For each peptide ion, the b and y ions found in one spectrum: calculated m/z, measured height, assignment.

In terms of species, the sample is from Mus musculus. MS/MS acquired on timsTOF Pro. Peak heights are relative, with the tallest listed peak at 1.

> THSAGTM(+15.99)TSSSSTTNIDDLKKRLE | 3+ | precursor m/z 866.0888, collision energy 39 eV
326.146 ... 0.43 (b3)
397.183 ... 0.56 (b4)
417.246 ... 0.78 (y3)
451.277 ... 0.58 (y7++)
454.204 ... 0.47 (b5)
545.341 ... 0.76 (y4)
576.235 ... 1.00 (b12++)
673.436 ... 0.37 (y5)
702.288 ... 0.84 (b7)
897.466 ... 0.58 (y16++)
905.873 ... 0.69 (b18++)
947.989 ... 0.72 (y17++)
1016.573 ... 0.62 (y8)
1072.031 ... 0.81 (y19++)
1100.542 ... 0.57 (y20++)

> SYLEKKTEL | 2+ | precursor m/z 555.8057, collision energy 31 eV
362.192 ... 0.12 (y3)
364.187 ... 0.25 (b3)
490.287 ... 0.53 (y4)
493.229 ... 0.14 (b4)
618.382 ... 0.83 (y5)
621.324 ... 0.11 (b5)
747.425 ... 0.98 (y6)
749.419 ... 0.23 (b6)
850.467 ... 0.23 (b7)
860.509 ... 1.00 (y7)
979.509 ... 0.22 (b8)
1023.572 ... 0.04 (y8)

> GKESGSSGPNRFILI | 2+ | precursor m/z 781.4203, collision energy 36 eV
315.166 ... 0.43 (b3)
358.270 ... 0.90 (y3)
402.198 ... 0.50 (b4)
505.338 ... 0.28 (y4)
546.252 ... 0.69 (b6)
633.284 ... 0.85 (b7)
661.440 ... 0.41 (y5)
690.305 ... 0.72 (b8)
872.535 ... 1.00 (y7)
929.557 ... 0.52 (y8)
1016.589 ... 0.45 (y9)
1057.502 ... 0.67 (b11)
1103.621 ... 0.27 (y10)

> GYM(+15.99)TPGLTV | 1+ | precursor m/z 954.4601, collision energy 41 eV
486.292 ... 1.00 (y5)
566.228 ... 0.22 (b5)
587.340 ... 0.63 (y6)
734.375 ... 0.21 (y7)
736.333 ... 0.56 (b7)
837.381 ... 0.26 (b8)

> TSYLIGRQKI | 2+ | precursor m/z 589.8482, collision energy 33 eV
352.150 ... 0.42 (b3)
388.255 ... 0.10 (y3)
465.234 ... 0.40 (b4)
544.357 ... 0.17 (y4)
578.318 ... 0.20 (b5)
601.378 ... 1.00 (y5)
635.340 ... 0.18 (b6)
714.462 ... 0.75 (y6)
791.441 ... 0.14 (b7)
827.546 ... 0.37 (y7)
919.500 ... 0.27 (b8)
990.609 ... 0.14 (y8)
1047.595 ... 0.14 (b9)
1077.641 ... 0.22 (y9)

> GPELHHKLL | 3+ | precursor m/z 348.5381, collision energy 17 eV
324.203 ... 0.46 (y5++)
373.281 ... 0.65 (y3)
380.745 ... 0.54 (y6++)
397.208 ... 0.36 (b4)
400.214 ... 0.36 (b7++)
445.266 ... 0.90 (y7++)
456.756 ... 0.71 (b8++)
493.793 ... 1.00 (y8++)
510.340 ... 0.36 (y4)
534.267 ... 0.30 (b5)
647.399 ... 0.38 (y5)

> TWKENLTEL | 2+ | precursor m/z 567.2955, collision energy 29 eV
362.192 ... 0.29 (y3)
416.229 ... 0.26 (b3)
475.276 ... 0.25 (y4)
545.272 ... 0.19 (b4)
589.319 ... 0.27 (y5)
659.315 ... 0.43 (b5)
718.362 ... 0.16 (y6)
772.399 ... 1.00 (b6)
846.457 ... 0.99 (y7)
873.446 ... 0.60 (b7)
1002.489 ... 0.47 (b8)
1032.536 ... 0.51 (y8)

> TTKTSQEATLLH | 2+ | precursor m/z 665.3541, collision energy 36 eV
382.245 ... 0.62 (y3)
432.245 ... 0.49 (b4)
483.293 ... 0.31 (y4)
519.277 ... 0.40 (b5)
554.330 ... 0.32 (y5)
647.336 ... 0.43 (b6)
683.372 ... 0.56 (y6)
776.378 ... 0.33 (b7)
811.431 ... 0.40 (y7)
847.416 ... 0.48 (b8)
898.463 ... 0.66 (y8)
948.463 ... 0.56 (b9)
999.511 ... 1.00 (y9)
1061.547 ... 0.17 (b10)